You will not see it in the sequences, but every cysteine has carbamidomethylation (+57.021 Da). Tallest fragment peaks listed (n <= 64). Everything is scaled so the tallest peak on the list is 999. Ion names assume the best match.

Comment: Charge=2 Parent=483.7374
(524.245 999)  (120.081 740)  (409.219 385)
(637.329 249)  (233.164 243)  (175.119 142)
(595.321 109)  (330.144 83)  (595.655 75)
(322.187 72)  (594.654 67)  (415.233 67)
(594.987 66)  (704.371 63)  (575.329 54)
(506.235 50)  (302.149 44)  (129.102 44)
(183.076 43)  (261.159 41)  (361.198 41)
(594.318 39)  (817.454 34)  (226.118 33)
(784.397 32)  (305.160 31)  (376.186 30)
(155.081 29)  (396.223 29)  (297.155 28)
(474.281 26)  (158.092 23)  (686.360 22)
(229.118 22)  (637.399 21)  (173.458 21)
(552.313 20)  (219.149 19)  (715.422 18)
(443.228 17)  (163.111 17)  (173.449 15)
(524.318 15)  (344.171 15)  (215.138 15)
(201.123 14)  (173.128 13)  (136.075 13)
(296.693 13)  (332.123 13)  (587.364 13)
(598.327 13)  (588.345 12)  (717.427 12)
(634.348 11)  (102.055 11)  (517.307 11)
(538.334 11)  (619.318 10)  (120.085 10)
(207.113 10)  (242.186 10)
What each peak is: 120.081 -> imm. F, 155.081 -> a2, 158.092 -> y1-NH3, 175.119 -> y1, 183.076 -> b2, 201.123 -> internal ID-CO, 229.118 -> internal ID, 233.164 -> internal FI-CO, 261.159 -> internal FI, 302.149 -> a3, 305.160 -> y2-NH3, 322.187 -> y2, 330.144 -> b3, 376.186 -> internal FID, 409.219 -> y3, 415.233 -> a4, 443.228 -> b4, 506.235 -> y4-H2O, 524.245 -> y4, 619.318 -> y5-H2O, 637.329 -> y5, 784.397 -> y6
ID: (-17.03)-QAFIDSFR, probability 99%
Modified residues: cyclisation to pyroglutamate on the N-terminus | Elemental formula: C45H63N11O13 | Theoretical neutral mass: 965.4607 Da | Mass error: -0.4 ppm | Intensity explained: 76% | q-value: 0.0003 | Source protein: T-protein (tyrA, P07023) | Measured neutral mass: 965.460 Da

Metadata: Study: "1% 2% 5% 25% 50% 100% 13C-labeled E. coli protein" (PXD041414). The material is from Escherichia coli. E. coli grown in M9 with 12C/13C glucose mixes; TCA-acetone protein extraction, FASP trypsin digestion; UltiMate 3000 nanoLC with Orbitrap Fusion Tribrid, data-dependent acquisition. Conditions of this sample: material: cells; medium: M9 minimal medium with glucose; extract: TCA-acetone protein extract, FASP tryptic digest; treatment: 13C-glucose labelling; dose: 5% 13C atom abundance. Enzymatic digestion was performed using trypsin. MS/MS on Orbitrap Fusion, fragmentation by HCD.